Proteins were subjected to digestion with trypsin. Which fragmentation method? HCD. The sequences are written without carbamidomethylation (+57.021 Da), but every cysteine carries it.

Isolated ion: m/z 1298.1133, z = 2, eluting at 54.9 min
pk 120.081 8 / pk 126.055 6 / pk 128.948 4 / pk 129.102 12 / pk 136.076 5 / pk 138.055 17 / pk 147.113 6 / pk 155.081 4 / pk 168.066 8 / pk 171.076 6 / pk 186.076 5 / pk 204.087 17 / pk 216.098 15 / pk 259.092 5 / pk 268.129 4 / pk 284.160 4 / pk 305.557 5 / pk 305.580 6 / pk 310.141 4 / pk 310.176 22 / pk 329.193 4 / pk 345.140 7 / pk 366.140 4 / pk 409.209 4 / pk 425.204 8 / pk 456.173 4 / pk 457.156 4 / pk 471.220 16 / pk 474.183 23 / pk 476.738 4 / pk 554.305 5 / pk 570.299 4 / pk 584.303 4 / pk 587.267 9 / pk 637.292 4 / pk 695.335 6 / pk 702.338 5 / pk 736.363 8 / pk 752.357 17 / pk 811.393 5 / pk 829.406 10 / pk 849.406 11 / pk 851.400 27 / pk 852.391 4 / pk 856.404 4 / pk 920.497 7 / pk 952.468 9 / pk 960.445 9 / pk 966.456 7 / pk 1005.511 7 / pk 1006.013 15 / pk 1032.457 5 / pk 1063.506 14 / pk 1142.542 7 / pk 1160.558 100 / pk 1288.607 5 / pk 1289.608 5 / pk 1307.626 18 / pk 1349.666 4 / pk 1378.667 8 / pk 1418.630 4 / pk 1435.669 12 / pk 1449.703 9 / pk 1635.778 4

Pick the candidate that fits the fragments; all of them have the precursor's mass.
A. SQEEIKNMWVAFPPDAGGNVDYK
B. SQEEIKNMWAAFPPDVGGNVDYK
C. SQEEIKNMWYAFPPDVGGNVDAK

Answer: B (SQEEIKNMWAAFPPDVGGNVDYK). Count the b and y ions that match: 13 for A, 20 for B and 9 for C.

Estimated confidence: 0.99
Identified fragments:
* 1160.558 = y_11
* 474.183 = b_4
* 310.176 = y_2
* 1307.626 = y_12
* 752.357 = y_7
* 216.098 = b_2
* 1063.506 = y_10
* 129.102 = y_1-H2O
* 1435.669 = b_12
* 829.406 = b_7
* 587.267 = b_5
* 960.445 = b_8
* 1449.703 = y_14
* 120.081 = immonium F
* 425.204 = y_3
* 1378.667 = y_13
* 345.140 = b_3
* 966.456 = y_9
* 1142.542 = y_11-H2O
* 147.113 = y_1
* 695.335 = y_6
* 259.092 = int. EE
* 136.076 = immonium Y
* 1289.608 = precursor-NH3^2
* 811.393 = b_7-H2O
* 1288.607 = b_11
* 310.141 = int. PPD
* 457.156 = b_4-NH3
* 456.173 = b_4-H2O
* 1418.630 = b_12-NH3
* 409.209 = int. PPDV
* 1635.778 = y_15